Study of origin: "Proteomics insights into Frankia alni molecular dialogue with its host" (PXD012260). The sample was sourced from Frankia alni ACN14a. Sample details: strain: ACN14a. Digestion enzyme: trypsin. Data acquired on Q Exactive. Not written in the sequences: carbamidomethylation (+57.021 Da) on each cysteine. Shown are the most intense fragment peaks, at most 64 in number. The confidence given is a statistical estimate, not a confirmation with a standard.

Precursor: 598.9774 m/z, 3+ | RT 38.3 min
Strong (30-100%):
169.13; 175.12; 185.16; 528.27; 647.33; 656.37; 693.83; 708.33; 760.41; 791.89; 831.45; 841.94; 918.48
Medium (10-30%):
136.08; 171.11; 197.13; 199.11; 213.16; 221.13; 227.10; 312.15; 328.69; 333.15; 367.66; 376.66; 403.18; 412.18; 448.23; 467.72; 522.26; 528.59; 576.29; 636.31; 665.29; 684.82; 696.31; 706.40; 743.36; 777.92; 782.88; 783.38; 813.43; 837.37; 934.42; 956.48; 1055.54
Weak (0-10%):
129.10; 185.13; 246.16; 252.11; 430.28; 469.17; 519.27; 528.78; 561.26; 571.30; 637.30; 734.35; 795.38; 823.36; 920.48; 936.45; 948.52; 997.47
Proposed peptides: {"LVPVDSEHSALAQCLR": "high"}
PTMs: only the fixed ones
Cleavages seen: 12 of 15
Residues the ladder does not order: L1-V2, S6-E7, C14-L15
Ion assignments: 169.13 = internal VP-CO, 175.12 = y1, 185.13 = internal AL, 185.16 = a2, 197.13 = internal VP, 213.16 = b2, 312.15 = internal PVD, 448.23 = y3, 469.17 = internal DSEH, 519.27 = y9-H2O^2, 576.29 = y4, 636.31 = y11^2, 647.33 = y5, 665.29 = internal PVDSEH, 684.82 = y12-H2O^2, 693.83 = y12^2, 734.35 = y13-H2O^2, 743.36 = y13^2, 760.41 = y6, 782.88 = y14-H2O^2, 783.38 = y14-H2O^2 13C, 791.89 = y14^2, 831.45 = y7, 918.48 = y8, 1055.54 = y9